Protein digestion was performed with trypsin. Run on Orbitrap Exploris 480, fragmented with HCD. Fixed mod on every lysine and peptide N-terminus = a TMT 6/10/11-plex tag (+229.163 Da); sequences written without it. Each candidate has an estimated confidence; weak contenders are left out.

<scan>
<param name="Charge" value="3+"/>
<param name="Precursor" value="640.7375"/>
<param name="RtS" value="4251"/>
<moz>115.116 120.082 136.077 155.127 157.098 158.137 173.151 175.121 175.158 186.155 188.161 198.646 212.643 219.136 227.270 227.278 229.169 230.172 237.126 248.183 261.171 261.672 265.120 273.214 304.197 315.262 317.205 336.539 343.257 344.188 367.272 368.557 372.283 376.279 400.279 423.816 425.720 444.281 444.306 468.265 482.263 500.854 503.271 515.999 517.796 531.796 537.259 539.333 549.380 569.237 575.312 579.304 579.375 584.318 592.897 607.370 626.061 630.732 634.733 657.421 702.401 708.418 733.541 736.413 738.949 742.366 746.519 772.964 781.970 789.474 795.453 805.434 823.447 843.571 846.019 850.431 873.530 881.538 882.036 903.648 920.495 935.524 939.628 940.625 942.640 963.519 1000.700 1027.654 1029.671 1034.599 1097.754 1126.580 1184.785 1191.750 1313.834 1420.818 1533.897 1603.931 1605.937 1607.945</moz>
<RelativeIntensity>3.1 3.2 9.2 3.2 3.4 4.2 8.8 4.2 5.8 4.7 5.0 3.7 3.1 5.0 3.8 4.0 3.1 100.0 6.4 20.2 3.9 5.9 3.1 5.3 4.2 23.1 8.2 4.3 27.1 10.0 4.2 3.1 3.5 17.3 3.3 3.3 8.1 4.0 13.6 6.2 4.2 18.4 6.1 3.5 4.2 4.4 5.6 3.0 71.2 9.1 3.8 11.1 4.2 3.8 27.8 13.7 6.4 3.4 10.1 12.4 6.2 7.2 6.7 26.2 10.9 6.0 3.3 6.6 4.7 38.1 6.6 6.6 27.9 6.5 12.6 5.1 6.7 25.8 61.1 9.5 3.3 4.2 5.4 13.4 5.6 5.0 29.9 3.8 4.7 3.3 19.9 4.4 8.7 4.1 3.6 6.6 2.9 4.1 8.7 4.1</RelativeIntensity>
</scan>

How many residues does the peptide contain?
11 residues long.

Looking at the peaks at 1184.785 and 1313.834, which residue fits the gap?
Subtraction gives 129.049, which matches the residue mass of glutamate (E) (129.043).

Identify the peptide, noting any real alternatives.
ITYESPPGLKK
Estimated confidence: 99%

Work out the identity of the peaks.
230.172 -> whole tag | 549.380 -> y6 2+ | 789.474 -> y10 2+ | 1000.700 -> y5 | 823.447 -> b5 | 592.897 -> y7 2+ | 343.257 -> b1 | 736.413 -> b4 | 315.262 -> a1 | 1097.754 -> y6 | 500.854 -> y5 2+ | 376.279 -> y1 | 607.370 -> b3 | 444.306 -> b2 | 657.421 -> y8 2+ | 738.949 -> y9 2+ | 634.733 -> prec-H2O 3+ | 903.648 -> y4 | 136.077 -> Imm-Y | 1184.785 -> y7 | 708.418 -> a4 | 733.541 -> y2 | 795.453 -> a5 | 772.964 -> b10 2+ | 805.434 -> b5-H2O | 237.126 -> int TY-CO | 579.375 -> a3 | 367.272 -> y2 2+ | 1313.834 -> y8 | 423.816 -> y3 2+ | 920.495 -> b6 | 265.120 -> int TY